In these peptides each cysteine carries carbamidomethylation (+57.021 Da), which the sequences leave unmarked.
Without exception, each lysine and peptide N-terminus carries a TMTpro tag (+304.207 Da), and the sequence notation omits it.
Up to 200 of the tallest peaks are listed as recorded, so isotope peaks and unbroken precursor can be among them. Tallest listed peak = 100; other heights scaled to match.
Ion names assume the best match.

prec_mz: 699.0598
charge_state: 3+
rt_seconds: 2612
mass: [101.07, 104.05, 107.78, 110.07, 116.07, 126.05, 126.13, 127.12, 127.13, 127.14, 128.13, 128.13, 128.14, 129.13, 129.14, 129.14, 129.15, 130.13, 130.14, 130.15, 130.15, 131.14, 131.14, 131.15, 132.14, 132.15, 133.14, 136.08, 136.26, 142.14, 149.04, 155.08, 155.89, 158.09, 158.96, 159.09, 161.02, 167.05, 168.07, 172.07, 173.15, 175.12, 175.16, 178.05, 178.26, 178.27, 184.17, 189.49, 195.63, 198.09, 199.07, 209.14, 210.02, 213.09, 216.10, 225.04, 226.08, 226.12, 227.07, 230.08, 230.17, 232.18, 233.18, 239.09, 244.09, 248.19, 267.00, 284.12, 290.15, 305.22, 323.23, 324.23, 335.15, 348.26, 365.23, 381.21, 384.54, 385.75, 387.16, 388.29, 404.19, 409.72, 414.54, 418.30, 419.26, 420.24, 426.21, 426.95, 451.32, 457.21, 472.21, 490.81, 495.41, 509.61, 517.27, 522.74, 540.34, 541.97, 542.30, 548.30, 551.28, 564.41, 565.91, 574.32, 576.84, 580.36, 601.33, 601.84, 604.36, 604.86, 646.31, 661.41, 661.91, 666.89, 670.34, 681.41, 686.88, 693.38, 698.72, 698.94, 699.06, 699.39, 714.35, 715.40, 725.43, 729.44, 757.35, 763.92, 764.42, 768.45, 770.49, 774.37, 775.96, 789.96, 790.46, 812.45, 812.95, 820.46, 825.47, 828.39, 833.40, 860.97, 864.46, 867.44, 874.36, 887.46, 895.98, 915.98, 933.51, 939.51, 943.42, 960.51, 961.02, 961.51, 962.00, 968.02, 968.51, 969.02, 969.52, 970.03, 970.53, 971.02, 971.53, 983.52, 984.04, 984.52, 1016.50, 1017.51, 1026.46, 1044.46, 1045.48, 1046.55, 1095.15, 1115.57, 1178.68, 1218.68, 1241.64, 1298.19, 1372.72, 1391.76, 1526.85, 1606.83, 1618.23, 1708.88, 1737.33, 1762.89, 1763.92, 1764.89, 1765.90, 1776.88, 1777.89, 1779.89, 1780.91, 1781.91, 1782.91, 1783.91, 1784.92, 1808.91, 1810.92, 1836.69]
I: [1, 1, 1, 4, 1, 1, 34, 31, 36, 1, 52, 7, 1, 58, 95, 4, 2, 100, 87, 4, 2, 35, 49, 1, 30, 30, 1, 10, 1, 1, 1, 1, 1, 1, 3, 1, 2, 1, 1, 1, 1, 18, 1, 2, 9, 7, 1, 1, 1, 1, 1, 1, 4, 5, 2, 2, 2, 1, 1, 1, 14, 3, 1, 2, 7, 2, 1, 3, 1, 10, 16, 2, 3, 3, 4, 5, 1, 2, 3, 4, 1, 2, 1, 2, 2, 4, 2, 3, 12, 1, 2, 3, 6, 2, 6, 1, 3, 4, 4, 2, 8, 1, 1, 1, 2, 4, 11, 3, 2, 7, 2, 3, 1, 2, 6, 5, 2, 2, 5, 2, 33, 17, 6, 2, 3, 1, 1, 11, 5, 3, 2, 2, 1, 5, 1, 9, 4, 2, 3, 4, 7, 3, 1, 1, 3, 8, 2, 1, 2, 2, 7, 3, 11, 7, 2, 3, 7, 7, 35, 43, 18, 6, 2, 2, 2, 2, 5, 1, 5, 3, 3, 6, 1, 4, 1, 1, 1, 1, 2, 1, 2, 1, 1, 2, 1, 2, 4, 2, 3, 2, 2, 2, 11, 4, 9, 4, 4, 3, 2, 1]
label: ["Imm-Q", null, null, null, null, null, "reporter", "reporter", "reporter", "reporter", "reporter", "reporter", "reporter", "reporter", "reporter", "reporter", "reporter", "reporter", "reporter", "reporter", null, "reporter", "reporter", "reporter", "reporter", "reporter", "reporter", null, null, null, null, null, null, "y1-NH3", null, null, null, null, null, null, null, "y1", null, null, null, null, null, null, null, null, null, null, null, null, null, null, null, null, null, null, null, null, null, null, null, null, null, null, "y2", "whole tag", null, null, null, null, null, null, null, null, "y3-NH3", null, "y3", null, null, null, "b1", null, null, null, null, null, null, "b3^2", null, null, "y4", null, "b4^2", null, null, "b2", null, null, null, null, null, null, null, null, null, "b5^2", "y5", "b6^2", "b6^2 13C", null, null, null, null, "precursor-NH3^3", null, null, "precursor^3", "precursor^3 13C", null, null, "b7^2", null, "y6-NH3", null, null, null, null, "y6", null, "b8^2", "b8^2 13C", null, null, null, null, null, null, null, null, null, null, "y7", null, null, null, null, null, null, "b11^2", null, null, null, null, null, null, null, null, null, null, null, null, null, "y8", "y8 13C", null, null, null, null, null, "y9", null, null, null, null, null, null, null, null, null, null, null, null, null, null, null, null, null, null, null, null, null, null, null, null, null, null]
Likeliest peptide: NEKVELQELNDR (confidence 99%)
Modifications: only the fixed ones; Formula: C77[13C]14H153N21[15N]4O30; Mass error: +0.4 ppm; Explained intensity: 59%; Cleavages seen: 11 of 11; Measured neutral mass: 2094.158 Da; Order not shown by the fragments: none

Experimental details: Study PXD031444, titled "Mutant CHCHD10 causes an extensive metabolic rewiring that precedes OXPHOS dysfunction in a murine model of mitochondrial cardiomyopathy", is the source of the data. Source species: Mus musculus. Conditions of this sample: material: heart. The digesting enzyme was trypsin. Note that the data were acquired on Orbitrap Fusion Lumos with HCD fragmentation.